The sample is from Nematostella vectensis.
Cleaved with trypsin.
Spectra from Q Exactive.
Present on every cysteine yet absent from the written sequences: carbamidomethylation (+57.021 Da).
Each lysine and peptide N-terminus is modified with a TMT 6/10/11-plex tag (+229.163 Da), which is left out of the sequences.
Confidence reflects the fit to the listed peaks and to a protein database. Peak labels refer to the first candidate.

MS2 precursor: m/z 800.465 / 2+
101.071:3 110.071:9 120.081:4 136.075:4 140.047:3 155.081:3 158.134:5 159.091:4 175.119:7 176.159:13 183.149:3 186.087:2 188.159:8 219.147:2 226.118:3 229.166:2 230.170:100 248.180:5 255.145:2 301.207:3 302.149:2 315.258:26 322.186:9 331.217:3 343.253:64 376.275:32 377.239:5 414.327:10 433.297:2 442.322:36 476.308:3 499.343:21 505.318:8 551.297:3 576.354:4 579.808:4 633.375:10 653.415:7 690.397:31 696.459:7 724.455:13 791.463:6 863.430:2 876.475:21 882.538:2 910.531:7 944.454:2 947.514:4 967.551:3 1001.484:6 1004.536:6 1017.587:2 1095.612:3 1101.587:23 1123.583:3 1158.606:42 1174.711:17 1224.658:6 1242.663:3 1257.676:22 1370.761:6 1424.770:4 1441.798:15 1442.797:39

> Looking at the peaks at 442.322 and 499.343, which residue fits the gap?
gap=57.021; residue=glycine (G); residue mass=57.021

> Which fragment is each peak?
whole tag at 230.170, b1 at 343.253, y10 at 1158.606, b2 at 442.322, y1 at 376.275, y5 at 690.397, a1 at 315.258, y9 at 1101.587, y11 at 1257.676, b3 at 499.343, y6 at 876.475, b6 at 724.455, a2 at 414.327, y4 at 633.375, y2 at 505.318, a6 at 696.459, b7 at 910.531, b5 at 653.415, y8 at 1004.536, b11 at 1224.658, precursor-H2O++ at 791.463, y3 at 576.354, y7 at 947.514, Imm-W at 159.091, y10++ at 579.808, b10 at 1095.612, y9++ at 551.297, b8 at 967.551, int(GP) at 155.081, int(PGA) at 226.118, a7 at 882.538, int(GGA) at 186.087

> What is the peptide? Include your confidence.
LVGPGAWGGAEK, probability 0.99

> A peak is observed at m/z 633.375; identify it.
The identity of the m/z 633.375 peak is y4: the last 4 residues (GAEK), charge 1+.